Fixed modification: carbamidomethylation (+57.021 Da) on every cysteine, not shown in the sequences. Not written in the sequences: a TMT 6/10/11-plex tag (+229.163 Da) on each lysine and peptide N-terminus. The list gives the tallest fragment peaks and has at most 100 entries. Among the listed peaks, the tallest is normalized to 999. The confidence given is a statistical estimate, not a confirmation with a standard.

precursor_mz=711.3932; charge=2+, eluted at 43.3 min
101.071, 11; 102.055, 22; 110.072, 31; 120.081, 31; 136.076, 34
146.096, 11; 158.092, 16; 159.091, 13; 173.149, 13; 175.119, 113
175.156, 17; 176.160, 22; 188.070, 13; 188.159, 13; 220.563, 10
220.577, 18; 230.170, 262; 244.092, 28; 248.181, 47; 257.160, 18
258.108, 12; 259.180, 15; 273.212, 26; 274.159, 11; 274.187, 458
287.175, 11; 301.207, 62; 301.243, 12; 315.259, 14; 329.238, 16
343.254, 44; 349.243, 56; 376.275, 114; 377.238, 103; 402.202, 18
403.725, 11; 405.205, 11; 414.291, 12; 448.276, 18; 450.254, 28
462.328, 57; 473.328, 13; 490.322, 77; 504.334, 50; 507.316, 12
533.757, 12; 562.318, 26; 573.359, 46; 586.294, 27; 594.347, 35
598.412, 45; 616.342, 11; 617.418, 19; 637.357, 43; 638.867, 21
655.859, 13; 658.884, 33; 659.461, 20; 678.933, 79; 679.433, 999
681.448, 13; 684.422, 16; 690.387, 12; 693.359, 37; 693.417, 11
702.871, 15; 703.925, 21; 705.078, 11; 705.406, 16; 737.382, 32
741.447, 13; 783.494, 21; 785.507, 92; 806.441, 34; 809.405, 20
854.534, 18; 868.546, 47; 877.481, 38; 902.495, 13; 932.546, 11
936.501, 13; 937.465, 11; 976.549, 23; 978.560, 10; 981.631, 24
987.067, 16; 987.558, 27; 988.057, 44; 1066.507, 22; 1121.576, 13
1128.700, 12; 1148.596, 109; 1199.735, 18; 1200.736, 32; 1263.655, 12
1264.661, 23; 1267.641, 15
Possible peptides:
#1 AFNMIAVGDVR (0.99)
Chemical formula: C60[13C]4H105N16[15N]O17S; Precursor mass error: +1.3 ppm; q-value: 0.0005; Order not shown by the fragments: G8-D9
Assigned peaks:
- 120.081: immonium F
- 158.092: y1-NH3+
- 175.119: y1+
- 230.170: tag ion
- 257.160: y2-NH3+
- 273.212: a1+
- 274.187: y2+
- 301.207: b1+
- 448.276: b2+
- 562.318: b3+
- 616.342: y6+
- 693.359: b4+
- 806.441: b5+
- 877.481: b6+
- 976.549: b7+
- 1121.576: y10+
- 1148.596: b9+
Likely interfering peptide: FIM[Oxidation]PAIQK, charge 2, m/z 711.43; its peaks: y1+ 376.275, b2+ 490.322, y2+ 504.334, y3+ 617.418, b3+ 637.357, y5+ 785.507, y6+ 932.546

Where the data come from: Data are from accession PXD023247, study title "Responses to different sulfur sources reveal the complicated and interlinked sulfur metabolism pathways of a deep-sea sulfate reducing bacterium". Species: Oceanidesulfovibrio marinus. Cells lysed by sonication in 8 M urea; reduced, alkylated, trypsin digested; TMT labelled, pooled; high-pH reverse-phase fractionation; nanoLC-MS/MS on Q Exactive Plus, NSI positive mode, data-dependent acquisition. Experimental condition: run type: fraction series; strain: CS1; material: cells. Peptides were produced with trypsin as the protease. Instrument: Q Exactive Plus (fragmentation by HCD).